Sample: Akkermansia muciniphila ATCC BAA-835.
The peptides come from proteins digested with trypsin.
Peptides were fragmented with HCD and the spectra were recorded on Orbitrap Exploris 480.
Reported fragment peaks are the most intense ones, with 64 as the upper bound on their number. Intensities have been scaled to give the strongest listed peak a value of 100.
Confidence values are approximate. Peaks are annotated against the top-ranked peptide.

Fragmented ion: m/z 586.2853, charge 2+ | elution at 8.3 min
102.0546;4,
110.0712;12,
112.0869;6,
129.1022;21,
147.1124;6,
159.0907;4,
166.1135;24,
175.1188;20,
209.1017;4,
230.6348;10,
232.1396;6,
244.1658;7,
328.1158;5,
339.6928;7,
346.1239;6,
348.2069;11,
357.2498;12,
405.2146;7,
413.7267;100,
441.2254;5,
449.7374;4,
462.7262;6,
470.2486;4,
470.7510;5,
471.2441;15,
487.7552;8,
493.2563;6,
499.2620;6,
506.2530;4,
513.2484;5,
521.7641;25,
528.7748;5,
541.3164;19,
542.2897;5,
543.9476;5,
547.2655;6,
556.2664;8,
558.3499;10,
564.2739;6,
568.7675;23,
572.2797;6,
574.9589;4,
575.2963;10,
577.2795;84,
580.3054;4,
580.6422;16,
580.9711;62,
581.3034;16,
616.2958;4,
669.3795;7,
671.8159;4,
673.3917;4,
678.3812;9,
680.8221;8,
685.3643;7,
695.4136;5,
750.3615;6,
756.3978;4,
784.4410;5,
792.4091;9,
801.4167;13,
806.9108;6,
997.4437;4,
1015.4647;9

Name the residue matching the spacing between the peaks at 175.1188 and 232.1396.
The residue matching the gap of 57.0208 is glycine (G), residue mass 57.0215.

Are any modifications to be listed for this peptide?
The answer is no.

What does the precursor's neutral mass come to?
Neutral mass: 1170.556 Da; formula: (m/z − 1.00728) × 2.

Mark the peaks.
m/z 175.1188: y_1 +R
m/z 232.1396: y_2 +G
m/z 558.3499: y_5 +GIR
m/z 695.4136: y_6 +H
m/z 348.2069: y_6²⁺
m/z 413.7267: y_7²⁺ +M
m/z 471.2441: y_8²⁺ +D
m/z 521.7641: y_9²⁺ +T
m/z 346.1239: b_3 +ETD
m/z 997.4437: b_9
m/z 541.3164: y_5-NH3
m/z 678.3812: y_6-NH3
m/z 339.6928: y_6-NH3²⁺
m/z 405.2146: y_7-NH3²⁺
m/z 462.7262: y_8-NH3²⁺
m/z 513.2484: y_9-NH3²⁺
m/z 328.1158: b_3-H2O
m/z 102.0546: a_1
m/z 577.2795: p-H2O²⁺
m/z 110.0712: immonium H
m/z 112.0869: immonium R-NH3

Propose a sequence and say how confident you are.
ETDMHGIRGR
ID confidence: confident, 99%

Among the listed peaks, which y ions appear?
y1, y2, y5, y6, y7, y8 and y9.

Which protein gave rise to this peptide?
Oligopeptide/dipeptide ABC transporter, ATPase subunit (Amuc_1852, B2UN55), residues 83 to 92.